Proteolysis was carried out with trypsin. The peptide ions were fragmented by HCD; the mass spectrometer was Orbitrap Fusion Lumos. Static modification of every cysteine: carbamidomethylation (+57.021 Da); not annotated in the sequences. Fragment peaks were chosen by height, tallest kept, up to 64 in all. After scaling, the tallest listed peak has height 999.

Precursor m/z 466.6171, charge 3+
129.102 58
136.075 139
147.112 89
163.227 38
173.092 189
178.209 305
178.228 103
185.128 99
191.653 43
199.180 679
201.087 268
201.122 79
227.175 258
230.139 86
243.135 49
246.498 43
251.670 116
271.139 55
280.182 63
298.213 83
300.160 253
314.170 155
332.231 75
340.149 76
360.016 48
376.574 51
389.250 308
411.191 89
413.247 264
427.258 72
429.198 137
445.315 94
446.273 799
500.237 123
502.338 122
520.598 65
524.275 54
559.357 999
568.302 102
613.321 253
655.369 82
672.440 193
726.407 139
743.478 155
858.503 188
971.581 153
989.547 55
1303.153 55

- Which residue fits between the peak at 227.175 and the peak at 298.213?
  Delta = 71.038; match: alanine (A) (residue mass 71.037).

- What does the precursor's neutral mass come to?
  1396.829 Da. Working: subtract the proton mass 1.00728 from the m/z, then multiply by 3.

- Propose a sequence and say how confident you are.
  LLAELDAIIGK[+114.0429]K
Conf.: 0.99

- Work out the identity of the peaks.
  129.102 y1-H2O | 147.112 y1 | 173.092 internal-AE-CO | 185.128 internal-LA | 199.180 a2 | 201.087 internal-AE | 227.175 b2 | 243.135 internal-EL | 280.182 y4++ | 298.213 b3 | 314.170 internal-LAE | 389.250 y2 | 427.258 b4 | 429.198 internal-AELD | 446.273 y3 | 559.357 y4 | 655.369 b6 | 672.440 y5 | 726.407 b7 | 743.478 y6 | 858.503 y7 | 971.581 y8

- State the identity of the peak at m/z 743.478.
  The peak at m/z 743.478 is the ion y6, which here means the last 6 residues (AIIGKK), charge 1+.

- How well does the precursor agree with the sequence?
  Since the calculated m/z is 466.6169, the error works out to +0.4 ppm.